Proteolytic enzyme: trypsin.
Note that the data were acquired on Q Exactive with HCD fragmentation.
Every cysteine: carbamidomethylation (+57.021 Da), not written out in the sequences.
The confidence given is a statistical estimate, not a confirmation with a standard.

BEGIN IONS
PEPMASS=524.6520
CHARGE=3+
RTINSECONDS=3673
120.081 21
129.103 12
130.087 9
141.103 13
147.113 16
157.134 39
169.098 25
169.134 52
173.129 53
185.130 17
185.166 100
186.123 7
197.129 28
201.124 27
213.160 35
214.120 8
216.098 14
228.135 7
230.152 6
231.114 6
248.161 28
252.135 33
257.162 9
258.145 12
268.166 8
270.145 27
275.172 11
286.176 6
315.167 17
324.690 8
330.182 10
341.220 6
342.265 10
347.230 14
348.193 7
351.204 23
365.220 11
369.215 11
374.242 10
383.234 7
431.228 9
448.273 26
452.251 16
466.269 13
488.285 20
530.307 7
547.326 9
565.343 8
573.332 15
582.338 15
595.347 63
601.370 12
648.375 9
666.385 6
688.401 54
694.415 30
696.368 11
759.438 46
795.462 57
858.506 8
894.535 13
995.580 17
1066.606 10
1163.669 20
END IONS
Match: LVPVPATVTVFTVTK
Confidence in the match: 99%
Lower-ranked matches: nothing close
Chemical formula: C75H126N16O20; Share of listed intensity explained: 47%; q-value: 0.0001; Order not shown by the fragments: L1-V2, P3-V4, P5-A6, F11-T12
Peak assignments: Imm-F 120.081, y(1)-H2O 129.103, y(1)-NH3 130.087, y(1) 147.113, a(2) 185.166, b(2) 213.160, y(2)-H2O 230.152, y(2) 248.161, internal PAT-H2O 252.135, internal VPA 268.166, internal PAT 270.145, internal TVF-H2O 330.182, y(3) 347.230, internal TVF 348.193, internal PVPA 365.220, internal VPAT 369.215, internal PVPAT 466.269, y(11)-H2O++ 573.332, y(11)++ 582.338, y(5) 595.347, y(6) 694.415, y(7) 795.462, y(8) 894.535, y(9) 995.580, y(11) 1163.669
Further peaks fit a co-eluting peptide: ALTVNTNVASLNVQK, charge 3, m/z 524.63; its peaks: b(2) 185.130, y(2) 275.172, b(3) 286.176, y(3) 374.242, y(4) 488.285, y(5) 601.370, y(6) 688.401, y(7) 759.438, y(8) 858.506